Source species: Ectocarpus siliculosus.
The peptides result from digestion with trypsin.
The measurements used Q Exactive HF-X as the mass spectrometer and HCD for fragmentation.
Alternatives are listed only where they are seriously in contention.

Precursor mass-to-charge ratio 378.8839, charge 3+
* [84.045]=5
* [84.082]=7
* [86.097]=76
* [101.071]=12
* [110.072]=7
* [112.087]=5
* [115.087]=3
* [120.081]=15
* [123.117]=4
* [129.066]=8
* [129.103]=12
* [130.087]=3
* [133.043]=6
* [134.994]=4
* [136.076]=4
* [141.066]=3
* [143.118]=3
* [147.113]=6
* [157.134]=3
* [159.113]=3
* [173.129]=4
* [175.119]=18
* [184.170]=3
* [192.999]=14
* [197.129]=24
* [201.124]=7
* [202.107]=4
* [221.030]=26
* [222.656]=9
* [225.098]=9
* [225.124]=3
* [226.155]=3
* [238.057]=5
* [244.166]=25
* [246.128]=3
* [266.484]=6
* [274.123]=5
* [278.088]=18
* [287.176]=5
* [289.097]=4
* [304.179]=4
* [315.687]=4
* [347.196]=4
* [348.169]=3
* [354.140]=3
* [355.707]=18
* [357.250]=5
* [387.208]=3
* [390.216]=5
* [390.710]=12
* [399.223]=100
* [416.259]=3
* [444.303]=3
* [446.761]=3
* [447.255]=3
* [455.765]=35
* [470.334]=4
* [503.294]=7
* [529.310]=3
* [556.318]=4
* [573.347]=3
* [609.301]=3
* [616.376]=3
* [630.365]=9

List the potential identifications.
(pyro)-QLISHEIRR (confidence 0.99)

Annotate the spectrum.
399.22 -> y6++, 86.10 -> imm L/I, 455.77 -> y7++, 197.13 -> a2, 355.71 -> y5++, 175.12 -> y1, 390.71 -> y6-NH3++, 101.07 -> imm Q, 222.66 -> y3++, 225.10 -> int SH, 110.07 -> imm H, 201.12 -> int IS, 266.48 -> y6+++, 84.05 -> a1, 287.18 -> y4++, 390.22 -> y6-H2O++, 112.09 -> imm R-NH3, 304.18 -> y7+++, 347.20 -> y5-NH3++, 556.32 -> y4-NH3, 173.13 -> int IS-CO, 446.76 -> y7-H2O++, 444.30 -> y3, 447.26 -> y7-NH3++, 354.14 -> int SHE, 225.12 -> b2, 573.35 -> y4
Likely co-fragmented peptide: GAC(cam)LLPK, 2+, precursor 379.71. Ions: 129.07 -> b2, 147.11 -> y1, 244.17 -> y2, 289.10 -> b3, 357.25 -> y3, 470.33 -> y4, 630.37 -> y5